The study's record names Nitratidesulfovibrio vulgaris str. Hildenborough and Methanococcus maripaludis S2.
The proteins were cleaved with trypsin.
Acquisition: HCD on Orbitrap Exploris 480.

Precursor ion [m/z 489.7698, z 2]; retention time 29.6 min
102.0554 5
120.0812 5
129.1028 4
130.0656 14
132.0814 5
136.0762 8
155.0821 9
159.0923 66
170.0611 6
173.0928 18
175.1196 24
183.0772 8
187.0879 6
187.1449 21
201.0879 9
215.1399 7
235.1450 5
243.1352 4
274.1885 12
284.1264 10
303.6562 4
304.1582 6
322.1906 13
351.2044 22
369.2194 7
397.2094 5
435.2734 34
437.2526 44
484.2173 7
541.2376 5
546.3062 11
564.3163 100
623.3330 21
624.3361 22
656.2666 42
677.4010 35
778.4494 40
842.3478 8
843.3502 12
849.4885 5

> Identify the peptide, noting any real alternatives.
{"EATIELFR": "99%"}

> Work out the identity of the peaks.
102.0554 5 a1
120.0812 5 immonium F
129.1028 4 unassigned
130.0656 14 unassigned
132.0814 5 unassigned
136.0762 8 unassigned
155.0821 9 unassigned
159.0923 66 unassigned
170.0611 6 unassigned
173.0928 18 a2
175.1196 24 y1
183.0772 8 b2-H2O
187.0879 6 unassigned
187.1449 21 int. TI-CO
201.0879 9 b2
215.1399 7 int. TI
235.1450 5 unassigned
243.1352 4 int. IE
274.1885 12 unassigned
284.1264 10 b3-H2O
303.6562 4 unassigned
304.1582 6 unassigned
322.1906 13 y2
351.2044 22 unassigned
369.2194 7 unassigned
397.2094 5 b4-H2O
435.2734 34 y3
437.2526 44 unassigned
484.2173 7 unassigned
541.2376 5 unassigned
546.3062 11 y4-H2O
564.3163 100 y4
623.3330 21 unassigned
624.3361 22 unassigned
656.2666 42 unassigned
677.4010 35 y5
778.4494 40 y6
842.3478 8 unassigned
843.3502 12 unassigned
849.4885 5 y7
Probably mixed in: RPDDGDWWYVR, 3+, precursor 488.90. Ions: y2 274.1885, y3 437.2526, b4 484.2173, b5 541.2376, y4 623.3330, b6 656.2666, b7 842.3478